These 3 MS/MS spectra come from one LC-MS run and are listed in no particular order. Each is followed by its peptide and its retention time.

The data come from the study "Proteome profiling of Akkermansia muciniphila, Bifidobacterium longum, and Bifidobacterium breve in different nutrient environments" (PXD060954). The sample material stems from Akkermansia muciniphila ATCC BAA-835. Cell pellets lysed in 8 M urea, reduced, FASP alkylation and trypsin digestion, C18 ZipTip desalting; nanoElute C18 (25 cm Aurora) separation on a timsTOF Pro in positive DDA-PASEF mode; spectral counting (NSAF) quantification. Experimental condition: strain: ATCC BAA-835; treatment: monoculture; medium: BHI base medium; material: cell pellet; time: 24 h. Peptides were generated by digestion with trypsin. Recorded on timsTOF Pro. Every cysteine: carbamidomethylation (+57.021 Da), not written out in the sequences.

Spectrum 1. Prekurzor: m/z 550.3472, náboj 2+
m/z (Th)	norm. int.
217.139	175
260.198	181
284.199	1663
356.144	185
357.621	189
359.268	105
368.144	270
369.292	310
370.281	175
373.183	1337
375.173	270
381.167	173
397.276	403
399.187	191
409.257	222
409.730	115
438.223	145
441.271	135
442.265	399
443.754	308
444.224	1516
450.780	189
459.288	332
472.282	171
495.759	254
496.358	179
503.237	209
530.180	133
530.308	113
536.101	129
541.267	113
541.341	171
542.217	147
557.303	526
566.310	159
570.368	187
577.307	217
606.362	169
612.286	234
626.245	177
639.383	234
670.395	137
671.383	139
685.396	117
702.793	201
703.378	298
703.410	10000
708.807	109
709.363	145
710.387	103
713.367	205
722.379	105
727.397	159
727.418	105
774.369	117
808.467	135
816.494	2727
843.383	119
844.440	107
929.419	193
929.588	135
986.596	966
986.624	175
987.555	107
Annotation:
260.198 → y2
459.288 → y4
606.362 → y5
703.410 → y6
816.494 → y7
929.588 → y8
986.596 → y9
284.199 → b3
397.276 → b4
442.265 → y4-NH3
541.341 → precursor-H2O++
373.183 → int PFQ
444.224 → int PFQA
557.303 → int PFQAL
Shortlist: {"LGILPFQALK": "near certain, 99%"}
Eluted at 23.8 min

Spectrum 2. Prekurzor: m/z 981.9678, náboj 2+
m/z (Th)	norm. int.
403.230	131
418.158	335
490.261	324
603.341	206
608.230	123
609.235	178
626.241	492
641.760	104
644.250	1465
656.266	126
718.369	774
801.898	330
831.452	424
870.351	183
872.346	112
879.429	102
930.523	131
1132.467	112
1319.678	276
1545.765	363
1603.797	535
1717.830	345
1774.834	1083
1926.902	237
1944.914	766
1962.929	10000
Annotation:
403.230 → y3
490.261 → y4
603.341 → y5
718.369 → y6
831.452 → y7
930.523 → y8
1319.678 → y11
1545.765 → y13
801.898 → y14++
1717.830 → y15
1774.834 → y16
418.158 → b5
644.250 → b7
870.351 → b9
1132.467 → b11
879.429 → y16-NH3++
626.241 → b7-H2O
1962.929 → precursor
Shortlist: {"TSGN(+0.98)GPEPEYVLDLSQQK": "near certain, 98%"}
Eluted at 18.1 min

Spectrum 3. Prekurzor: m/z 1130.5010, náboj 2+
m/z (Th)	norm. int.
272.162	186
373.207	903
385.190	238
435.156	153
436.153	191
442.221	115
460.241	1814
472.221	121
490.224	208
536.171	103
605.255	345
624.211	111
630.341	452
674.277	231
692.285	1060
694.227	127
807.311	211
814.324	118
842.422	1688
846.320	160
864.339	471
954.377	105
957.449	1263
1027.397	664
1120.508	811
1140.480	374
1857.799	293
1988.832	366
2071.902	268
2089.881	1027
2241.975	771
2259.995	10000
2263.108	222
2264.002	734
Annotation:
373.207 → y3
460.241 → y4
630.341 → y6
842.422 → y8
957.449 → y9
1120.508 → y10
1857.799 → y17
1988.832 → y18
2089.881 → y19
272.162 → b3
490.224 → b5
605.255 → b6
692.285 → b7
807.311 → b8
864.339 → b9
1027.397 → b10
1140.480 → b11
442.221 → y4-H2O
2071.902 → y19-H2O
385.190 → b4-H2O
472.221 → b5-H2O
674.277 → b7-H2O
846.320 → b9-H2O
2259.995 → precursor
Shortlist: {"AVTMSDSN(+0.98)GYIYDPDGISPEK": "near certain, 98%"}
Eluted at 17.1 min